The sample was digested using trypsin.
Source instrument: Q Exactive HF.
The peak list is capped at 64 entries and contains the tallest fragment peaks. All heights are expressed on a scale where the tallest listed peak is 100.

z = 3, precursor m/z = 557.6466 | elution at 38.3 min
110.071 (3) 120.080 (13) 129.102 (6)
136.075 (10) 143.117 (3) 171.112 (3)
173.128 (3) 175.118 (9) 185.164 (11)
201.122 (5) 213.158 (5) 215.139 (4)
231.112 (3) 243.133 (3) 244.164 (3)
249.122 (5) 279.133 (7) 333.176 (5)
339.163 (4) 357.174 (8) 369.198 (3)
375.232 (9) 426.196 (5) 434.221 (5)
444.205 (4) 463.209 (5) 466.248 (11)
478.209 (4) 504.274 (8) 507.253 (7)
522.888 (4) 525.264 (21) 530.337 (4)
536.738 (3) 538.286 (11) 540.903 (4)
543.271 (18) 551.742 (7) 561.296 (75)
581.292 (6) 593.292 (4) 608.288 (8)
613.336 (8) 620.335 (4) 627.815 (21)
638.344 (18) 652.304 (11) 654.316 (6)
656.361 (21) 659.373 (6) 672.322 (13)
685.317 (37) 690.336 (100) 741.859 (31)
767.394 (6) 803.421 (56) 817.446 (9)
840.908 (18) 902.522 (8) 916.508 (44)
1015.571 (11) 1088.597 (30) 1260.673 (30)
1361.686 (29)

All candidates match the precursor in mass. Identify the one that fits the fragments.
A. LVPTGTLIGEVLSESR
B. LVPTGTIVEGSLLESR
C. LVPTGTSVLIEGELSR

C = LVPTGTSVLIEGELSR. Counting the matched b and y ions gives 3 for A, 4 for B and 11 for C.

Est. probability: 0.99
What each peak is: int(LS-CO) at 173.128; y1 at 175.118; a2 at 185.164; int(LS) at 201.122; b2 at 213.158; int(IE-CO) at 215.139; int(IE) at 243.133; int(PTGT) at 357.174; y3 at 375.232; int(PTGTS) at 444.205; y4 at 504.274; int(PTGTSV) at 543.271; y5 at 561.296; b7-H2O at 638.344; b7 at 656.361; y6-H2O at 672.322; y6 at 690.336; y7 at 803.421; y8 at 916.508; y9 at 1015.571; y12 at 1260.673